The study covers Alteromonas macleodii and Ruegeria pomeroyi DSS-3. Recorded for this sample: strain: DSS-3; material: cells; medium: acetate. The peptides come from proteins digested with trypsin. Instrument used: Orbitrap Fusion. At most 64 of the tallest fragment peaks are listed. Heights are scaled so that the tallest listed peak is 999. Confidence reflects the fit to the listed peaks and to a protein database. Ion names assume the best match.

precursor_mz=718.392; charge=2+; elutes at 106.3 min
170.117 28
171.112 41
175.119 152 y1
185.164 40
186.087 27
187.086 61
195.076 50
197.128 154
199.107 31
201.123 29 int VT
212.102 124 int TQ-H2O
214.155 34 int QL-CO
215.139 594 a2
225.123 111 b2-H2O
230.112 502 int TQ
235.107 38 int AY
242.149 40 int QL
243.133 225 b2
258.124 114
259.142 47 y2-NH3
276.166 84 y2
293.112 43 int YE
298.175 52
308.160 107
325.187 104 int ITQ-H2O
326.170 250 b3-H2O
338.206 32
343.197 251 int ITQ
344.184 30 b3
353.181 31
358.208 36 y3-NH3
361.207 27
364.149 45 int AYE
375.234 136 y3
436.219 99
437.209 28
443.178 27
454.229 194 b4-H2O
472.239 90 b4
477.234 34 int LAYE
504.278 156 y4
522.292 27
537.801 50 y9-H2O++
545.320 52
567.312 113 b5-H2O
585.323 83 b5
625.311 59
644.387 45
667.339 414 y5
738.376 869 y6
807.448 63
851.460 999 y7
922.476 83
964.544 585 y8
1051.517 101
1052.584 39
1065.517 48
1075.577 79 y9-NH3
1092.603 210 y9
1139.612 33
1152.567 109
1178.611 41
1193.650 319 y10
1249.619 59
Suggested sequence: EITQLLAYEVTR
Est. probability: 99%
Next best: nothing close
Modifications: none
Monoisotopic mass: 1434.7718 Da
Matched intensity: 81%
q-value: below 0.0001
Protein: Uracil phosphoribosyltransferase (upp, Q5LPC2)
Location: 36-47
Protein's organism: Ruegeria pomeroyi
Residues whose order the peaks leave open: E1-I2